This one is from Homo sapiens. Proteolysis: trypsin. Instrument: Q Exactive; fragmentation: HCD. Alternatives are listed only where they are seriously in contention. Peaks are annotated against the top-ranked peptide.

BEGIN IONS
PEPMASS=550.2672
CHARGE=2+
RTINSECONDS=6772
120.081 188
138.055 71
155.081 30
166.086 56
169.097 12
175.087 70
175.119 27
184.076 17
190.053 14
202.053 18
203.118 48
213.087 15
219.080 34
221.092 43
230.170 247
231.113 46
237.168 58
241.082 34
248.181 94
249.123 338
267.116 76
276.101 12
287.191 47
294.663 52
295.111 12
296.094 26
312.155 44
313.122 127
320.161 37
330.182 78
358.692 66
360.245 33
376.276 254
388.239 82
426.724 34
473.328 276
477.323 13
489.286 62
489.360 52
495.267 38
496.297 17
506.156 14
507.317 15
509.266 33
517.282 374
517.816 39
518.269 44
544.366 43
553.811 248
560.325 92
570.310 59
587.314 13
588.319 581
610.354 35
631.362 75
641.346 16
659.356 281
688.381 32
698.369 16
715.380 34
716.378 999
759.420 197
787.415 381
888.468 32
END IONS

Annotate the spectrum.
166.086 → y1
313.122 → y2
287.191 → b1
388.239 → b2
517.282 → b3
588.319 → b4
659.356 → b5
716.378 → b6
787.415 → b7
249.123 → y2-CH4SO
295.111 → y2-H2O
320.161 → y3-CH4SO
570.310 → b4-H2O
641.346 → b5-H2O
698.369 → b6-H2O
360.245 → a2
489.286 → a3
560.325 → a4
631.362 → a5
688.381 → a6
759.420 → a7
518.269 → precursor-CH4SO^2
219.080 → internal-AM[Oxidation]
276.101 → internal-GAM[Oxidation]
120.081 → imm. F
230.170 → whole tag

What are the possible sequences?
[TMT6plex]-GTEAAGAM[Oxidation]F
Assignment confidence: 99%

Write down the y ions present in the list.
y1 and y2.

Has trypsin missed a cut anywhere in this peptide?
None.

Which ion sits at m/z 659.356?
The ion at m/z 659.356 is b5, corresponding to the first 5 residues (GTEAA), charge 1+.

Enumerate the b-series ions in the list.
b1, b2, b3, b4, b5, b6 and b7.